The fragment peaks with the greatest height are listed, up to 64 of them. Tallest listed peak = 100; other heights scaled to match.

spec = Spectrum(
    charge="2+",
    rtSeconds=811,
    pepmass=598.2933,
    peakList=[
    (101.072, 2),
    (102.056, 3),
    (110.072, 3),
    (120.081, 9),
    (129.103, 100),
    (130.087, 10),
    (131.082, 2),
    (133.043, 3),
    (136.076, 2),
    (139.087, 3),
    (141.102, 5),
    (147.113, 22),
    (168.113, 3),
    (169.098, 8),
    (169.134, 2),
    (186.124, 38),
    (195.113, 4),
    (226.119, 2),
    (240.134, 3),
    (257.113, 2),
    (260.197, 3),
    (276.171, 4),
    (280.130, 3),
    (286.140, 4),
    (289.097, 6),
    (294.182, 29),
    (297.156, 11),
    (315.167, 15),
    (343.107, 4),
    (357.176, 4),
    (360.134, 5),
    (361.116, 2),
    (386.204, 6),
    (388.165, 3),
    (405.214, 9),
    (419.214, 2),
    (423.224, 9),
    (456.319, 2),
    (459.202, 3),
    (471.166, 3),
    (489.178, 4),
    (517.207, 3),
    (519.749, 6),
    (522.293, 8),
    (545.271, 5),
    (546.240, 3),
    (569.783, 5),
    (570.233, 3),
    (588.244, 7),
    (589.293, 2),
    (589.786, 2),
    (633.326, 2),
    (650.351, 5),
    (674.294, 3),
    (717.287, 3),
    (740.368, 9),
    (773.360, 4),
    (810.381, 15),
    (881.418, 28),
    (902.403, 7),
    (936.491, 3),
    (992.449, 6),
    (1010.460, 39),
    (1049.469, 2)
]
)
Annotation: y1 +K at 147.11; y2 +F at 294.18; y3 +E at 423.22; y4 +V at 522.29; y5 +Q at 650.35; y6 +C(cam) at 810.38; y7 +A at 881.42; y8 +E at 1010.46; y9(2+) +K at 569.78; b2 +GK at 186.12; b3 +E at 315.17; b4 +A at 386.20; b5 +C(cam) at 546.24; b6 +Q at 674.29; b7 +V at 773.36; b8 +E at 902.40; b9 +F at 1049.47; y1-H2O at 129.10; y1-NH3 at 130.09; y2-H2O at 276.17; y3-H2O at 405.21; y5-NH3 at 633.33; y8-H2O at 992.45; b2-H2O at 168.11; b2-NH3 at 169.10; b3-H2O at 297.16; precursor-H2O(2+) at 589.29; precursor-NH3(2+) at 589.79; internal C(cam)Q at 289.10; internal EAC(cam)-H2O at 343.11; internal QVE at 357.18; internal AC(cam)Q at 360.13; internal EAC(cam) at 361.12; internal C(cam)QV at 388.17; internal AC(cam)QV at 459.20; internal EAC(cam)Q at 489.18; internal C(cam)QVE at 517.21; Imm-Q at 101.07; Imm-E at 102.06; Imm-F at 120.08; Imm-C(cam) at 133.04
Sequences that fit:
  GKEAC(cam)QVEFK | very strong, 99%
Chemical formula: C51H82N14O17S
Theoretical neutral mass: 1194.5703 Da
Precursor mass error: +1.5 ppm
Explained intensity: 84%
Backbone bonds with an ion: 9 of 9
Protein: Betaine--homocysteine S-methyltransferase 1-like (LOC116294619, A0A6P8HSE7)
Location: 127-136
Observed mass: 1194.572 Da

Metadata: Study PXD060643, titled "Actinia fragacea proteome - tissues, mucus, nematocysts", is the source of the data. Source species: Actinia fragacea. The protease here was trypsin. Recorded with HCD fragmentation (instrument: Q Exactive HF).